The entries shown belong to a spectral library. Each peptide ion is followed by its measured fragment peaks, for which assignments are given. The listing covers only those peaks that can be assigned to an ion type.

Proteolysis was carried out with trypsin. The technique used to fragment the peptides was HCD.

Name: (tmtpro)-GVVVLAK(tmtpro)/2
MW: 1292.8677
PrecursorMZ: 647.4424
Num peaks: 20
199.14 2 internal VV
305.21 20 tag ion
334.24 2 a(1)
362.24 40 b(1)
433.31 27 a(2)
451.32 51 y(1)
461.30 77 b(2)
522.36 57 y(2)
532.38 14 a(3)
560.37 99 b(3)
631.45 11 a(4)
635.44 60 y(3)
659.44 100 b(4)
734.51 38 y(4)
744.53 5 a(5)
772.53 63 b(5)
815.57 2 a(6)
833.58 22 y(5)
843.56 30 b(6)
932.65 4 y(6)
Estimated probability: 99%

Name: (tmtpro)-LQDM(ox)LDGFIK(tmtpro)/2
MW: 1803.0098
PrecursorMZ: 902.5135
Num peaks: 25
305.21 40 tag ion
390.30 25 a(1)
418.30 63 b(1)
451.32 89 y(1)
546.36 28 b(2)
564.40 34 y(2)
633.39 11 a(3)
661.38 59 b(3)
711.47 11 y(3)
744.42 15 b(4)-CH4SO
768.49 80 y(4)
808.42 9 b(4)
857.51 11 b(5)-CH4SO
870.51 100 prec-CH4SO++
883.52 21 y(5)
972.53 50 b(6)-CH4SO
996.61 11 y(6)
1029.55 13 b(7)-CH4SO
1036.53 14 b(6)
1079.64 17 y(7)-CH4SO
1176.62 25 b(8)-CH4SO
1194.67 9 y(8)-CH4SO
1240.62 9 b(8)
1289.71 17 b(9)-CH4SO
1322.73 8 y(9)-CH4SO
Estimated probability: 99%

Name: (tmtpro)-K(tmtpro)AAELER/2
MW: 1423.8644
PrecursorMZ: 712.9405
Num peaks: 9
112.09 10 imm R-NH3
175.12 100 y(1)
305.21 15 tag ion
417.25 37 y(3)
625.88 10 b(6)++
688.36 14 y(6)
704.43 42 prec-NH3++
737.52 12 b(1)
1008.64 16 b(4)
Estimated probability: 90%

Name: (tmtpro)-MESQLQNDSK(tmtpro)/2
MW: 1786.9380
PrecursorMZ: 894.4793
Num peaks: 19
305.21 60 tag ion
408.26 23 a(1)
436.26 67 b(1)
451.32 45 y(1)
538.35 100 y(2)
565.30 57 b(2)
652.33 32 b(3)
653.38 29 y(3)
752.39 18 a(4)
767.42 41 y(4)
780.39 73 b(4)
878.46 15 y(5)-NH3
885.97 16 prec-NH3++
886.47 22 prec-NH3++ isotope
1008.57 19 y(6)
1009.57 24 y(6) isotope
1021.53 24 b(6)
1022.53 26 b(6) isotope
1250.60 22 b(8)
Estimated probability: 99%

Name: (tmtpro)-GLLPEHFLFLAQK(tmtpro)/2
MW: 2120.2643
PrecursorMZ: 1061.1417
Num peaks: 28
110.07 13 imm H
305.21 21 tag ion
362.24 26 b(1)
447.33 17 a(2)
451.32 49 y(1)
475.32 75 b(2)
549.82 9 b(7)++
550.32 10 b(7)++ isotope
560.41 16 a(3)
579.38 26 y(2)
588.40 100 b(3)
624.31 11 internal PEHFL
650.42 36 y(3)
763.50 22 y(4)
771.38 14 internal PEHFLF
814.50 15 b(5)
815.50 15 b(5) isotope
910.57 23 y(5)
951.56 26 b(6)
1023.66 13 y(6)
1098.63 17 b(7)
1170.72 9 y(7)
1171.73 10 y(7) isotope
1211.72 14 b(8)
1212.71 15 b(8) isotope
1358.77 9 b(9)
1533.87 17 y(10)
1534.88 27 y(10) isotope
Estimated probability: 99%